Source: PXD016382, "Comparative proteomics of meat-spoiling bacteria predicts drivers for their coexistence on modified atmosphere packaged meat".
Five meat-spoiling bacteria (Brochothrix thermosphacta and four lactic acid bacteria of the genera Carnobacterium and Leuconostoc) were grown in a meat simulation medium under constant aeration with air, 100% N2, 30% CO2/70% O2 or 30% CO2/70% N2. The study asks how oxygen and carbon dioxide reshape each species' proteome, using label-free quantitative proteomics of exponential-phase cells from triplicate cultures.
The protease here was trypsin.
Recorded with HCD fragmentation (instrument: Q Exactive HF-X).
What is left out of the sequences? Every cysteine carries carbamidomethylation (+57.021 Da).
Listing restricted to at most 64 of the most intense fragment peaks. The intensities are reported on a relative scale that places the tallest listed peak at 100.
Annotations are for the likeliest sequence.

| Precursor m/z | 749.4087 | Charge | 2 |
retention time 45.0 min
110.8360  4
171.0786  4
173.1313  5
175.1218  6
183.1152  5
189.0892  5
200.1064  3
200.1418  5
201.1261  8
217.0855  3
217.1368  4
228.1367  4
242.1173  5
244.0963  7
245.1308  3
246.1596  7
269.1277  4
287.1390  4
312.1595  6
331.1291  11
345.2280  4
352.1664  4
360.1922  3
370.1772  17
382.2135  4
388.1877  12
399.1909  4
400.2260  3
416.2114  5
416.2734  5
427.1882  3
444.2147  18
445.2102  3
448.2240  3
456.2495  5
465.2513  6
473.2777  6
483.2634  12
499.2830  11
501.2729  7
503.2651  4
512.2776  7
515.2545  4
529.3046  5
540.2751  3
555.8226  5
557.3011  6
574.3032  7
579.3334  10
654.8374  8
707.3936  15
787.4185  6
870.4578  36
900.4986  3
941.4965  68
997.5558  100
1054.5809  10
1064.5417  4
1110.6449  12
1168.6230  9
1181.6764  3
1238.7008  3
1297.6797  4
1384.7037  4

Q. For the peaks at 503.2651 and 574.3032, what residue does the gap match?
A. Gap: 71.0381 | Match: alanine (A) | Residue mass: 71.0371

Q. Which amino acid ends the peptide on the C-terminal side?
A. It is arginine (R).

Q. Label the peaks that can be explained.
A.
171.0786 → b2-H2O
175.1218 → y1
189.0892 → b2
200.1064 → internal-AGA
242.1173 → b3-H2O
287.1390 → y2-NH3
360.1922 → a5
370.1772 → b5-H2O
388.1877 → b5
473.2777 → a6
483.2634 → b6-H2O
499.2830 → y9 2+
501.2729 → b6
503.2651 → y4
555.8226 → y10 2+
574.3032 → y5
787.4185 → y7
900.4986 → y8
997.5558 → y9
1110.6449 → y10
1181.6764 → y11
1238.7008 → y12

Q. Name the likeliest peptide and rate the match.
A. TSAGALPLNVAAQER
Confidence: 90%
Looks chimeric with: ISENIAYQYAVAR, charge 2, m/z 749.40; its peaks: b2 201.1261, y2 246.1596, y3 345.2280, b4 444.2147, b5 557.3011, y5 579.3334, y6 707.3936, y7 870.4578, y8 941.4965, y9 1054.5809, y10 1168.6230, y12 1384.7037